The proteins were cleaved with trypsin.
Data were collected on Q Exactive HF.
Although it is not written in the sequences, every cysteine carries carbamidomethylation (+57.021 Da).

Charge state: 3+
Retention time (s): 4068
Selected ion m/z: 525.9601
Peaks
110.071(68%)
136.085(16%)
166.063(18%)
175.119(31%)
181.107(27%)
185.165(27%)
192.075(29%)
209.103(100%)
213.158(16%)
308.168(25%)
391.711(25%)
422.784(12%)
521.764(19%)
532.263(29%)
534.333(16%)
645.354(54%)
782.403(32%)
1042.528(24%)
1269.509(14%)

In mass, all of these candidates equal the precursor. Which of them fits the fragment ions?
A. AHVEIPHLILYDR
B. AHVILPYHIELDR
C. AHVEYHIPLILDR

Best fit: B
Matched b and y ions: 3 for A, 10 for B and 3 for C.

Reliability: very high, 99%
Assignments: 110.071 immonium H | 175.119 y1 | 181.107 a2 | 185.165 int. VI-CO | 209.103 b2 | 213.158 int. VI | 308.168 b3 | 391.711 y6++ | 521.764 y8++ | 532.263 y4 | 534.333 b5 | 645.354 y5 | 782.403 y6 | 1042.528 y8